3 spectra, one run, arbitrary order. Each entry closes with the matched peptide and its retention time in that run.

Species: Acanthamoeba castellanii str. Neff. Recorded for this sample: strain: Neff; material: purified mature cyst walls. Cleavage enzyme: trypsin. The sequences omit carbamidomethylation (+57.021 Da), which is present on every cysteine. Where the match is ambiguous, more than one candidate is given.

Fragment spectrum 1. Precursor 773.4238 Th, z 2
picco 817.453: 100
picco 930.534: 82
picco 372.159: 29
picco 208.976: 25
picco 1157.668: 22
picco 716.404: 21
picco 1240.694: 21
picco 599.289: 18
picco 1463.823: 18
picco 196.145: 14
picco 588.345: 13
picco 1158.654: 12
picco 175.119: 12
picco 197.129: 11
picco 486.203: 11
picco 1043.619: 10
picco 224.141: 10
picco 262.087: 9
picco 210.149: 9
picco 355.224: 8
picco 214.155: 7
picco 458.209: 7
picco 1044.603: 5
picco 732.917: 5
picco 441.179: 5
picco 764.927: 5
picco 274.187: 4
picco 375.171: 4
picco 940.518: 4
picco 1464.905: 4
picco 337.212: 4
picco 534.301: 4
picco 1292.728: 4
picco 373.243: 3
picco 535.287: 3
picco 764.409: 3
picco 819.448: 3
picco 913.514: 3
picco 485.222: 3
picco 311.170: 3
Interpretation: QLM(ox)NLITQSQVVR
Estimated confidence: 99%
Fragment ions: y7 at 817.453; y8 at 930.534; b3-NH3 at 372.159; y10 at 1157.668; y6 at 716.404; y11-CH4SO at 1240.694; b5-NH3 at 599.289; y5 at 588.345; y1 at 175.119; b4-NH3 at 486.203; y9 at 1043.619; b2-H2O at 224.141; internal M(ox)N at 262.087; a2 at 214.155; y2 at 274.187; internal LM(ox)N at 375.171; y8-NH3 at 913.514; b4-H2O at 485.222
RT: 26.4 min

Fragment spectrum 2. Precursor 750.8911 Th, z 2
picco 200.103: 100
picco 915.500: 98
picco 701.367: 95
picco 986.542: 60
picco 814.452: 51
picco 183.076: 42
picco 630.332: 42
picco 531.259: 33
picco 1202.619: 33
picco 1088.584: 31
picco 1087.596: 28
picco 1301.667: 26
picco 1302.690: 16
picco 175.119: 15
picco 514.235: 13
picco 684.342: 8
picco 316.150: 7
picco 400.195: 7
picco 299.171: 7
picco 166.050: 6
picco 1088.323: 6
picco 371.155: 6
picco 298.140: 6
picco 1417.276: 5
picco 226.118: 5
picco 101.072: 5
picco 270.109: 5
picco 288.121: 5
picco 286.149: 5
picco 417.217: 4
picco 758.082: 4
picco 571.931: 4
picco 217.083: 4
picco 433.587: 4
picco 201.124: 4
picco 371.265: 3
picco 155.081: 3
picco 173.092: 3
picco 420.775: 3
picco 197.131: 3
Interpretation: AQVDTATLAVNNQR
Estimated confidence: 99%
Fragment ions: b2 at 200.103; y8 at 915.500; y6 at 701.367; y9 at 986.542; y7 at 814.452; b2-NH3 at 183.076; y5 at 630.332; y4 at 531.259; y11 at 1202.619; y10 at 1087.596; y12 at 1301.667; y1 at 175.119; y4-NH3 at 514.235; y6-NH3 at 684.342; internal VDT at 316.150; y3-NH3 at 400.195; b3 at 299.171; internal VDT-H2O at 298.140; immonium Q at 101.072; internal DTA-H2O at 270.109; internal DTA at 288.121; y2-NH3 at 286.149; y3 at 417.217; internal DT at 217.083; internal TA-H2O at 155.081; internal TA at 173.092
RT: 20.0 min

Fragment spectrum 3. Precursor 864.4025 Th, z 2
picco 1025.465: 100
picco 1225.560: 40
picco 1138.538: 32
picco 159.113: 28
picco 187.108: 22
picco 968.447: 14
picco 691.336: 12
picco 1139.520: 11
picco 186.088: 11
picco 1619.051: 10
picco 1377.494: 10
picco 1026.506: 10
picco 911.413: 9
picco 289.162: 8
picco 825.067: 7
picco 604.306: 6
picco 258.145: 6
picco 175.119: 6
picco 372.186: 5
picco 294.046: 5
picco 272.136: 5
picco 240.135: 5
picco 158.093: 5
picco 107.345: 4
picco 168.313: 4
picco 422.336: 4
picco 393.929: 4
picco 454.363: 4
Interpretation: SVANMSLGGGYSSVENR
Estimated confidence: 99%
Fragment ions: y10 at 1025.465; y12 at 1225.560; y11 at 1138.538; a2 at 159.113; b2 at 187.108; y9 at 968.447; y6 at 691.336; internal AN at 186.088; y8 at 911.413; y2 at 289.162; y5 at 604.306; b3 at 258.145; y1 at 175.119; b4 at 372.186; y2-NH3 at 272.136; b3-H2O at 240.135; y1-NH3 at 158.093
RT: 24.0 min